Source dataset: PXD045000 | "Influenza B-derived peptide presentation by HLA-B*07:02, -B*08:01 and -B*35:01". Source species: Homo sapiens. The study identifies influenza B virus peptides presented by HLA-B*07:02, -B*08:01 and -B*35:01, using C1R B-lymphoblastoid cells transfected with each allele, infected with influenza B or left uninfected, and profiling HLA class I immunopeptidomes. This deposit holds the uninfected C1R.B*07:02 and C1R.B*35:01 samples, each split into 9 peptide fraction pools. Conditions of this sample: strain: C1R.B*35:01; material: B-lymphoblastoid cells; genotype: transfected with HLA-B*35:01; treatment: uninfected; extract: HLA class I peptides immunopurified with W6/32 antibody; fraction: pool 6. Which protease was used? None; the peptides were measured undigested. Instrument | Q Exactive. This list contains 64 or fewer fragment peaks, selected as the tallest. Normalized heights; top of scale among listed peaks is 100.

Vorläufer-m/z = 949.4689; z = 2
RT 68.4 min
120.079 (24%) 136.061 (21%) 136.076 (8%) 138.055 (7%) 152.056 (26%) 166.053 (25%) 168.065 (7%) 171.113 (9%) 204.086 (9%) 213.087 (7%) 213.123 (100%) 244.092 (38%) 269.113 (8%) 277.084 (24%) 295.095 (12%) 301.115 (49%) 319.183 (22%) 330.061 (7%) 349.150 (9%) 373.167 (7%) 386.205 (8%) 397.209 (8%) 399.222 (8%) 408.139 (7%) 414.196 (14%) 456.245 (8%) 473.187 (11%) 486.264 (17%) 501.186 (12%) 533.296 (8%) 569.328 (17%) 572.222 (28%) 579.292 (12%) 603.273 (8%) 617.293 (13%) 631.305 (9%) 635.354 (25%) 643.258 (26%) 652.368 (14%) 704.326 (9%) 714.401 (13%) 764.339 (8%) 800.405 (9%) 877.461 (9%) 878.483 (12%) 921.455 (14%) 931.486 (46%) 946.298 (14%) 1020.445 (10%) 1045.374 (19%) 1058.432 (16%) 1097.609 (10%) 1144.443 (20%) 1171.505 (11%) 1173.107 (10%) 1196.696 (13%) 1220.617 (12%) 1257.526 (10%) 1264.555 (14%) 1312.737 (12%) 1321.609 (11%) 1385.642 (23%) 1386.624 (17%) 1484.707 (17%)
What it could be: {"NEGIVTLIKEVDYEEM[Oxidation]": 0.99}
Formula: C82H132N18O31S
Theoretical neutral mass: 1896.9027 Da
Bonds covered: 10 of 15
From protein: Desmoglein-2 (DSG2, Q14126)
Taxon: Homo sapiens
Precursor neutral mass: 1896.923 Da
Order not shown by the fragments: N1-E2, T6-L7, K9-E10, D12-E14
Identified fragments: {"y1": 166.05, "y2": 295.10, "y8": 1058.43, "y9": 1171.51, "y11": 1385.64, "y12": 1484.71, "b2": 244.09, "b3": 301.12, "b4": 414.20, "b10": 1097.61, "b11": 1196.70, "y2-H2O": 277.08, "internal EGIV": 399.22, "internal DYE": 408.14, "imm(Y)": 136.08}